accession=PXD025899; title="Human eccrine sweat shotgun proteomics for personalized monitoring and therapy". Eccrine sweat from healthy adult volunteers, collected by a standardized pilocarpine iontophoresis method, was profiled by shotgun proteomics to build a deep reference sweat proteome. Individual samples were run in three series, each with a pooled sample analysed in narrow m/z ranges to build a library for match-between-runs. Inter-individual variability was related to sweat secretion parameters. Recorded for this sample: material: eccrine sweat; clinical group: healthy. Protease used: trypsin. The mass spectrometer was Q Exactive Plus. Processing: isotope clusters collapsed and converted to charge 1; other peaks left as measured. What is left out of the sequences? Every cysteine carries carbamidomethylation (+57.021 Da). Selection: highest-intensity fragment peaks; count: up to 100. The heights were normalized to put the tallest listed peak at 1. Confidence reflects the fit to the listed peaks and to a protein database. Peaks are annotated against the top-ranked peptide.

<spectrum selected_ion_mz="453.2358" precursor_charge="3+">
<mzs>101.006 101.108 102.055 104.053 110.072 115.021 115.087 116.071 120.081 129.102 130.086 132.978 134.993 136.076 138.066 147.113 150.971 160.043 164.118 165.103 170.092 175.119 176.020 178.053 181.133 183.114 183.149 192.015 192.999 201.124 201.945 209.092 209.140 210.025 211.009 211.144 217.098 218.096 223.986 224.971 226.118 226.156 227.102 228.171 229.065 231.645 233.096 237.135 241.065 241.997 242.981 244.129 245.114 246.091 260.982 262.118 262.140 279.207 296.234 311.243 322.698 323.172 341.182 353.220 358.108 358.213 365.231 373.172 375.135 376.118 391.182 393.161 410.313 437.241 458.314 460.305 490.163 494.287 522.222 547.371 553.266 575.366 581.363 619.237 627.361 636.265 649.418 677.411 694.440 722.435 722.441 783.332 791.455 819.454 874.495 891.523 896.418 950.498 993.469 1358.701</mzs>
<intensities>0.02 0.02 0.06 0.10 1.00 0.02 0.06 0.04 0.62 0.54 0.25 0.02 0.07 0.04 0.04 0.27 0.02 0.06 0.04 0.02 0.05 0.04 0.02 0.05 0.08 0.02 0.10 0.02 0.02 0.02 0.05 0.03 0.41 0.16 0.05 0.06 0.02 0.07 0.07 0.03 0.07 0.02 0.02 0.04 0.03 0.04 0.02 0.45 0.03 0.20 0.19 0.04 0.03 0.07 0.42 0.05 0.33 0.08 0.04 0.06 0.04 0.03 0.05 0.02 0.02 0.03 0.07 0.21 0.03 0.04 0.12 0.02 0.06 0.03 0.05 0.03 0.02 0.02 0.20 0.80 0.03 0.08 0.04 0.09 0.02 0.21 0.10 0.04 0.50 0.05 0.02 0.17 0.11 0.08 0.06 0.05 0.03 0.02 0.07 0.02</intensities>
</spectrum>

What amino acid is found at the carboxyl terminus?
K, that is, lysine.

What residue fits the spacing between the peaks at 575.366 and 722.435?
The difference is 147.069, which corresponds to phenylalanine (F), residue mass 147.068.

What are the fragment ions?
K immonium at 101.11 | E immonium at 102.06 | M immonium at 104.05 | H immonium at 110.07 | F immonium at 120.08 | y1-H2O at 129.10 | y1-NH3 at 130.09 | y1 at 147.11 | internal-PL-CO at 183.15 | a2 at 209.14 | internal-PL at 211.14 | internal-NM-CO at 218.10 | internal-KP at 226.16 | internal-VK at 228.17 | b4^2 at 231.65 | b2 at 237.14 | y2-H2O at 244.13 | y2-NH3 at 245.11 | internal-NM at 246.09 | internal-FN at 262.12 | y2 at 262.14 | internal-MED-H2O at 358.11 | internal-PLF at 358.21 | b3 at 365.23 | y3-H2O at 373.17 | internal-NME at 375.14 | internal-MED at 376.12 | y3 at 391.18 | internal-FNM at 393.16 | internal-NMED at 490.16 | y4 at 522.22 | a5 at 547.37 | b5 at 575.37 | y5-NH3 at 619.24 | y5 at 636.27 | a6 at 694.44 | b6 at 722.44 | y6 at 783.33 | b7-NH3 at 819.45 | y7 at 896.42 | b8-NH3 at 950.50 | y8 at 993.47

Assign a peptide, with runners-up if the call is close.
HVKPLFNMEDK - very high, 99%

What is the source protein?
Bleomycin hydrolase (BLMH, Q13867), residues 257 to 267.